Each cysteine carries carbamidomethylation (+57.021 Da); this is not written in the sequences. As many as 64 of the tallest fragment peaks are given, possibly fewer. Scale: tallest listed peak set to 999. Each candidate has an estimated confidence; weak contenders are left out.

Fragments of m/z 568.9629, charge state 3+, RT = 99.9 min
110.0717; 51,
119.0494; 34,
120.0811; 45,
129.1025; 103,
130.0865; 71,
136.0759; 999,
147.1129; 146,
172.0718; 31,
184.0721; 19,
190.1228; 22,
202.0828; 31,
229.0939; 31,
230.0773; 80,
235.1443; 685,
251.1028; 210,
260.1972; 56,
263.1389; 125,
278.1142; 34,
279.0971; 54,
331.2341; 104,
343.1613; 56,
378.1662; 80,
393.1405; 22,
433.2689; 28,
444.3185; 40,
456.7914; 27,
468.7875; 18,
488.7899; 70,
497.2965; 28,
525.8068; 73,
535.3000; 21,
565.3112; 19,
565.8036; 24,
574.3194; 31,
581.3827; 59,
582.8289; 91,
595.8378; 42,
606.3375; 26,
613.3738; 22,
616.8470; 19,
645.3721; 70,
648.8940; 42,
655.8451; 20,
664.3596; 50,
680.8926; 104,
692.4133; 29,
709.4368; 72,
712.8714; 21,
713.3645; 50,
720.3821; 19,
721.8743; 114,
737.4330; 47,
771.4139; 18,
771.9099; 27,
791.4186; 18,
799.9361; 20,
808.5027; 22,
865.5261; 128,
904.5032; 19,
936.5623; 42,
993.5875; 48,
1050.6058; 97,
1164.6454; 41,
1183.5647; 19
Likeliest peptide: YVDYNGGAGVQHIALK, probability 99%
Molecular formula: C77H117N21O23
Precursor mass error: +2.2 ppm
Backbone bonds with an ion: 15 of 15
Taxon: Homo sapiens
Observed mass: 1703.867 Da
Annotated peaks: 110.0717 (imm. H) | 129.1025 (y1-H2O) | 130.0865 (y1-NH3) | 136.0759 (imm. Y) | 147.1129 (y1) | 172.0718 (int NG) | 229.0939 (int NGG) | 235.1443 (a2) | 251.1028 (int DY-CO) | 260.1972 (y2) | 263.1389 (b2) | 278.1142 (int YN) | 279.0971 (int DY) | 331.2341 (y3) | 378.1662 (b3) | 393.1405 (int DYN) | 433.2689 (y8++) | 444.3185 (y4) | 468.7875 (y9++) | 497.2965 (y10++) | 525.8068 (y11++) | 574.3194 (y12-NH3++) | 581.3827 (y5) | 582.8289 (y12++) | 655.8451 (y13-NH3++) | 664.3596 (y13++) | 692.4133 (y6-NH3) | 709.4368 (y6) | 712.8714 (y14-H2O++) | 713.3645 (y14-NH3++) | 721.8743 (y14++) | 771.4139 (y15++) | 771.9099 (y15++ iso1) | 808.5027 (y7) | 865.5261 (y8) | 936.5623 (y9) | 993.5875 (y10) | 1050.6058 (y11) | 1164.6454 (y12)

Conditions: The origin of the sample is Homo sapiens. Sample conditions: method: Q Exactive, LC-MS/MS. Fragmentation was done with HCD.